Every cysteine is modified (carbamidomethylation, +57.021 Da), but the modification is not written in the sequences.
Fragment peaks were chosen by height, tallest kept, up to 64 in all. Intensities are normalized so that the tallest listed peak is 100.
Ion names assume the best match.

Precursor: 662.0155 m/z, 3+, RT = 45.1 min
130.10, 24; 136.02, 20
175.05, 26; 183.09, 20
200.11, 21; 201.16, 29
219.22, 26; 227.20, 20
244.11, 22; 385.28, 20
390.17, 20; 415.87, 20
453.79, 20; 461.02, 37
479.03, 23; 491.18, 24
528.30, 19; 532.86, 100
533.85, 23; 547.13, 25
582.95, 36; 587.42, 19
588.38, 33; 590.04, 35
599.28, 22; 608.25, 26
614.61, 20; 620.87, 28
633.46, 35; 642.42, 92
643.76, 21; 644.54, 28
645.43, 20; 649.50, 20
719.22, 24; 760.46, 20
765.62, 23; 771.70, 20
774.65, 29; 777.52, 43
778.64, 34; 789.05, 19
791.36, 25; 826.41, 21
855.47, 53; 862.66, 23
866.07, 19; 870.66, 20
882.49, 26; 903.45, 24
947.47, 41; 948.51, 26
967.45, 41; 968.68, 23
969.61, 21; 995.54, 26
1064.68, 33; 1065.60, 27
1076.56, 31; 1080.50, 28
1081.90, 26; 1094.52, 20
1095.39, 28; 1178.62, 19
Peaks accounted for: y5 (642.42); y7 +ID (870.66); y8 +P (967.45); y9 +P (1064.68); y9++ (532.86); y10 +N (1178.62); y10++ (590.04); b8++ (461.02); b11++ +PPI (614.61); y1-NH3 (130.10); y4-NH3 (528.30); b3-NH3 (390.17); b5-H2O (588.38); y9 iso1 (1065.60)
Likeliest peptide: QMFAQVTNPPIDPIREK (0.90)
Molecular formula: C88H142N24O26S; Precursor mass error: -0.1 ppm; Bond coverage: 6 of 16; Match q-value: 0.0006; Residues whose order the peaks leave open: Q1-T7, P13-K17

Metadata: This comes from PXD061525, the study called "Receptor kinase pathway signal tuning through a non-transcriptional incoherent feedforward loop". The origin of the sample is Arabidopsis thaliana. Sample details: treatment: CLE45 peptide; material: roots; dose: 20 nM; time: 3 h treatment; extract: anti-GFP immunoprecipitate, gel lane 15-250 kDa. Digested with trypsin. Measurements were performed with Orbitrap Fusion as the instrument. Low-resolution MS/MS; allow 0.5 m/z on fragment masses.